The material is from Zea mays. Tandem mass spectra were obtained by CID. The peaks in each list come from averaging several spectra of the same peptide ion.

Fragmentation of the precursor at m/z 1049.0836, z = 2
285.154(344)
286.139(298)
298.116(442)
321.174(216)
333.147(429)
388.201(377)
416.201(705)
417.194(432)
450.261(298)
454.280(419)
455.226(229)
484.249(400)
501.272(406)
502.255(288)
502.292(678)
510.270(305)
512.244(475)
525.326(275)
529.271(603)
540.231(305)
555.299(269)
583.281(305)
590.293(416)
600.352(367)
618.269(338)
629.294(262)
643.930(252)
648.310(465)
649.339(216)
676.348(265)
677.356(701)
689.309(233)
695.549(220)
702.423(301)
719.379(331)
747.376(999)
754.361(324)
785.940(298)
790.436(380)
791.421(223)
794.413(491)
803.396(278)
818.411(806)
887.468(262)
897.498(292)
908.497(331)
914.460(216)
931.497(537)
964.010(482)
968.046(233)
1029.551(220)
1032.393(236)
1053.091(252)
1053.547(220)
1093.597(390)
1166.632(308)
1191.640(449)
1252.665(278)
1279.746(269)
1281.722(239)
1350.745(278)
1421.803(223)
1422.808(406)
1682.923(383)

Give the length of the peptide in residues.
Peptide length = 19 residues.

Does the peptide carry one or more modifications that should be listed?
Yes, the following: carbamidomethylation on C13.

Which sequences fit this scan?
GINMLFAAILFIC(cam)ALSSKK
ID confidence: 99%

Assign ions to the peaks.
1053.547	y9
1166.632	y10 +L
1279.746	y11 +I
1350.745	y12 +A
1421.803	y13 +A
964.010	y17(2+)
285.154	b3 +GIN
416.201	b4 +M
529.271	b5 +L
676.348	b6 +F
747.376	b7 +A
818.411	b8 +A
931.497	b9 +I
1191.640	b11 +LF
702.423	y13-H2O(2+)
512.244	b5-NH3
914.460	b9-NH3
388.201	a4
501.272	a5
719.379	a7